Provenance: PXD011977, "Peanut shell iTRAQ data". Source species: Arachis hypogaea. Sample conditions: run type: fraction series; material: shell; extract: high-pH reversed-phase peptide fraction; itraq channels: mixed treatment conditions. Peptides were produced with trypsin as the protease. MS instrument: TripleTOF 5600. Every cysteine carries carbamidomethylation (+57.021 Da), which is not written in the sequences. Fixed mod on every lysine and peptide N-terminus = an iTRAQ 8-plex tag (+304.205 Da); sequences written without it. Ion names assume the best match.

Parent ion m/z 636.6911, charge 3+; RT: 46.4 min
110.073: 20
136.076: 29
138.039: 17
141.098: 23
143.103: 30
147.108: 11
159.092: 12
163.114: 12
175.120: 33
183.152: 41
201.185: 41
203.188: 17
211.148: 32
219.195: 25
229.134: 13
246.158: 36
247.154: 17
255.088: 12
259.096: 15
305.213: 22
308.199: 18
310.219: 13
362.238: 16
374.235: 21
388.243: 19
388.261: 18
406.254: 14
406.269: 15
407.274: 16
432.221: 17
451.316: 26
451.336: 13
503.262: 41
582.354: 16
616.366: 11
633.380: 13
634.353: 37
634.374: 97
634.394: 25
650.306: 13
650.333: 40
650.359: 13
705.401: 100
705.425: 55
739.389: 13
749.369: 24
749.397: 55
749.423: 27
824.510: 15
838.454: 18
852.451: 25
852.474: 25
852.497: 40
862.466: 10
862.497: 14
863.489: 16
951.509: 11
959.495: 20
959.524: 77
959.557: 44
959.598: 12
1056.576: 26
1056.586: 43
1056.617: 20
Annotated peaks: y1 (175.120); y2-NH3 (229.134); y2 (246.158); tag ion (305.213); int(PPI) (308.199); b1 (406.254); y4 (432.221); y5 (503.262); b3-H2O (616.366); b3 (634.374); y6 (650.333); b4 (705.401); y7 (749.397); b5 (852.474); y8 (862.466); y9 (959.524); y10 (1056.586)
Best match: TLDAFPPIVFAGEAR [99%]
Chemical formula: C82[13C]7H138N21[15N]O24; Monoisotopic mass: 1907.0460 Da; Mass error: +2.9 ppm; Matched intensity: 39%; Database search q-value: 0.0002; Measured neutral mass: 1907.051 Da; Stretches of unproven order: L2-D3, G12-E13